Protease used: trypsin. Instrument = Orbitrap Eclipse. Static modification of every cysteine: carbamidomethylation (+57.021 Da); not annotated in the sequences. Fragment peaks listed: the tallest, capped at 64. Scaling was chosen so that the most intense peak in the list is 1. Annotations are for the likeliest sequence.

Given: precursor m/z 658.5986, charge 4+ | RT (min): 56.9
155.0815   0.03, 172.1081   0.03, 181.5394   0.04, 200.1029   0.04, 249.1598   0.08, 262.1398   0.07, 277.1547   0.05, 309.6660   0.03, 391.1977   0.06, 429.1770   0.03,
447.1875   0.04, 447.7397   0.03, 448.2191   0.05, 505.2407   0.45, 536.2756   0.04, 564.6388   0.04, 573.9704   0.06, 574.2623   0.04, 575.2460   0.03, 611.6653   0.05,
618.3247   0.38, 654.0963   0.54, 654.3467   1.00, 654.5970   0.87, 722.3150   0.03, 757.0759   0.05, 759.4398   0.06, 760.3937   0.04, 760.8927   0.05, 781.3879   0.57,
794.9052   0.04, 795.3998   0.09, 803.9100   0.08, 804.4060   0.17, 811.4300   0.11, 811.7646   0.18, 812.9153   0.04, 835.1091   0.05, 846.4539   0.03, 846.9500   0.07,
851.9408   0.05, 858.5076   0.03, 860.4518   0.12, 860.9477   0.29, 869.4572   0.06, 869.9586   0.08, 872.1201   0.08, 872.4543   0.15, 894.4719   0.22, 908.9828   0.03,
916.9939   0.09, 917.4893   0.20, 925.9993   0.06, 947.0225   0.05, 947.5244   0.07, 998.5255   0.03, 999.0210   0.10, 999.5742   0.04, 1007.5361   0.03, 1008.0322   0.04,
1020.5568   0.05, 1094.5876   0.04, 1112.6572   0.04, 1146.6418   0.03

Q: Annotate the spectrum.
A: y2 262.14 | y3 448.22 | y4 505.24 | y5 618.32 | y5++ 309.67 | y6 781.39 | y6++ 391.20 | y7 894.47 | y7++ 447.74 | y9 1094.59 | y17++ 947.02 | y18++ 1020.56 | y20+++ 757.08 | y21+++ 811.43 | y22+++ 835.11 | b2 200.10 | b15++ 812.92 | b16++ 869.46 | b17++ 926.00 | b4-NH3 447.19 | b5-H2O 574.26 | b5-NH3 575.25 | b6-NH3 722.32 | b14-H2O++ 760.39 | b14-NH3++ 760.89 | b15-H2O++ 803.91 | b15-NH3++ 804.41 | b16-H2O++ 860.45 | b16-NH3++ 860.95 | b17-H2O++ 916.99 | b17-NH3++ 917.49 | b18-H2O++ 998.53 | b18-NH3++ 999.02 | a2 172.11 | parent-H2O++++ 654.10 | parent-NH3++++ 654.35 | LY-CO internal 249.16 | LY internal 277.15 | parent-NH3++++ 13C 654.60 | y21+++ 13C 811.76 | b16++ 13C 869.96 | y17++ 13C 947.52

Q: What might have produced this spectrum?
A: {"QAYTQFGGKRPFGVSLLYIGWDK": "high"}

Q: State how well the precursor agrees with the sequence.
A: Theory gives m/z 658.5984; the error is then +0.3 ppm.

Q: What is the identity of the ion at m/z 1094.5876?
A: The identity of the m/z 1094.5876 peak is y9: the last 9 residues (SLLYIGWDK), charge 1+.